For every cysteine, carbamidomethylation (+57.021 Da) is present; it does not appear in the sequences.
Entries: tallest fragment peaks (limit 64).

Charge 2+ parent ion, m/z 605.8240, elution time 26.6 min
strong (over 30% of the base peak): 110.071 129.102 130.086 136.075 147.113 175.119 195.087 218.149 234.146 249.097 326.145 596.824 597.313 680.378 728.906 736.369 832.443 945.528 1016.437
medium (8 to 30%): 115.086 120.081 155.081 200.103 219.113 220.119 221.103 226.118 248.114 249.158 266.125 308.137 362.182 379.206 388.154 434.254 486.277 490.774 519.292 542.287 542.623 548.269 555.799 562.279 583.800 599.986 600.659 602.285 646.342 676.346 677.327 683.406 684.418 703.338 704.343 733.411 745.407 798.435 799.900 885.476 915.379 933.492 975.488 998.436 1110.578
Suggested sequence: QHLSVELADAK (almost certain)
PTMs: none
Calculated monoisotopic mass: 1209.6354 Da
Error: -1.6 ppm
Cleavages seen: 6 of 10
Measured neutral mass: 1209.633 Da
Ions assigned: immonium H = 110.071; y1-18 = 129.102; y1-17 = 130.086; y1 = 147.113; y2 = 218.149; b2-18 = 248.114; b2-17 = 249.097; b2 = 266.125; b3-17 = 362.182; b3 = 379.206; precursor-18(2+) = 596.824; precursor-17(2+) = 597.313; y6 = 646.342; b6-18 = 676.346; b6-17 = 677.327; y7 = 745.407; y8 = 832.443; y9 = 945.528; b9-18 = 975.488

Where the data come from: The study covers Homo sapiens and Mus musculus. Recorded for this sample: strain: C57BL/6; material: cerebellum; genotype: wild type; extract: whole tissue lysate (8 M urea); method: Orbitrap Exploris 480. Cleaved with trypsin. Ions fragmented via HCD.